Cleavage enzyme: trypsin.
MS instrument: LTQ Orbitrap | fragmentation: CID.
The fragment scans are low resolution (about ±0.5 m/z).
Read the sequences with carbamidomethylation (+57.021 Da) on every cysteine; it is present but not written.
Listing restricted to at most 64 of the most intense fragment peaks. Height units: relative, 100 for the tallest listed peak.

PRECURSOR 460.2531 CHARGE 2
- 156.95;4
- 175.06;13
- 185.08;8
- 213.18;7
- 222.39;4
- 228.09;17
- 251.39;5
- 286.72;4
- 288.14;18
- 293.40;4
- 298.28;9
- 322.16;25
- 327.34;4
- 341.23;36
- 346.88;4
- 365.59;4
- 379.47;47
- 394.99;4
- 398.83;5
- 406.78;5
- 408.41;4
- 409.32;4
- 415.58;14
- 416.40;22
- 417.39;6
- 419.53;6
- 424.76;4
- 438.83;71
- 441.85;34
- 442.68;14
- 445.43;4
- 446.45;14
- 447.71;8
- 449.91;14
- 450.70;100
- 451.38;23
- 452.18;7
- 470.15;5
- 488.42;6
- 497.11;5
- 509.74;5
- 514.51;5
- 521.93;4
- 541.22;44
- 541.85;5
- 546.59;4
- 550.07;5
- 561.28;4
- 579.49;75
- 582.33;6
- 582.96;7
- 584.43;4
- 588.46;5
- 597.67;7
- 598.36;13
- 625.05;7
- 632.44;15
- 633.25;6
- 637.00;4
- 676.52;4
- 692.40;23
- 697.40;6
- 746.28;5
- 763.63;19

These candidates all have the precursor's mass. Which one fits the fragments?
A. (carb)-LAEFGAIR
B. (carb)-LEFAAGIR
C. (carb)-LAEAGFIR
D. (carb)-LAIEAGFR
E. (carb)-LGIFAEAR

Answer: D, (carb)-LAIEAGFR.

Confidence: good
Annotated peaks: 175.06 [y_1+] | 322.16 [y_2+] | 379.47 [y_3+] | 579.49 [y_5+] | 692.40 [y_6+] | 763.63 [y_7+] | 228.09 [b_2+] | 341.23 [b_3+] | 470.15 [b_4+] | 541.22 [b_5+] | 598.36 [b_6+] | 561.28 [y_5-H2O+] | 451.38 [p-H2O++]